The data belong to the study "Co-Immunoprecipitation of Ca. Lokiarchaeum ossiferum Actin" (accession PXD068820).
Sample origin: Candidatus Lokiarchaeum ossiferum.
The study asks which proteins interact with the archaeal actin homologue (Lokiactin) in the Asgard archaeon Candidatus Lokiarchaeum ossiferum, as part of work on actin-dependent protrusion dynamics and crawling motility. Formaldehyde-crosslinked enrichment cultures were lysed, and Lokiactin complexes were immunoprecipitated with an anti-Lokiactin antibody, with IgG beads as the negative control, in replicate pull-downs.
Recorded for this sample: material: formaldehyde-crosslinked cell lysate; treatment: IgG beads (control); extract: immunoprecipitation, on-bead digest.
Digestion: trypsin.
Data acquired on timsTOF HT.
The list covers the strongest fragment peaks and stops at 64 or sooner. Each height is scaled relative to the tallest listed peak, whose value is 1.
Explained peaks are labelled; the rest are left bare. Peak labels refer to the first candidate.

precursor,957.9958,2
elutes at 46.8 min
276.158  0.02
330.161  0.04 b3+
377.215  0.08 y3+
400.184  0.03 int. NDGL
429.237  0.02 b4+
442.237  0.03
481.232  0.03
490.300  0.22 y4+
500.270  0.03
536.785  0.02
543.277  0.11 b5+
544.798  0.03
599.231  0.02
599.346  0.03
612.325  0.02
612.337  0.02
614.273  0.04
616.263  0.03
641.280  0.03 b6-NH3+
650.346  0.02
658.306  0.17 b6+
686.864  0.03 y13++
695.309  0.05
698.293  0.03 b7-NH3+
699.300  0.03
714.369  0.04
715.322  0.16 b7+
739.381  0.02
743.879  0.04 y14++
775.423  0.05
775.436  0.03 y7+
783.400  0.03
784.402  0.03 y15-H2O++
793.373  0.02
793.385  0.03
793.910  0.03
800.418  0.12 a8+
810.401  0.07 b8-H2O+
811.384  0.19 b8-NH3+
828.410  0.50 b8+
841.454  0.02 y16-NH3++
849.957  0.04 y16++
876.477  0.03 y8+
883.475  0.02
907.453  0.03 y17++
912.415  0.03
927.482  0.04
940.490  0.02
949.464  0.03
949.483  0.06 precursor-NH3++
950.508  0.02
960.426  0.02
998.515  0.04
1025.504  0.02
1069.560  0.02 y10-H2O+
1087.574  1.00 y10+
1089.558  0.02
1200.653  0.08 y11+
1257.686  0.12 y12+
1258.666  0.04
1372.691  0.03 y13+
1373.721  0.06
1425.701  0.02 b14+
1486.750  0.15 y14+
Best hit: TDLVNDGLPNTDAVLTTR
How sure: 99%
PTMs: none | Share of listed intensity explained: 77% | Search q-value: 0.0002 | Organism: Candidatus Lokiarchaeum | Observed mass: 1913.977 Da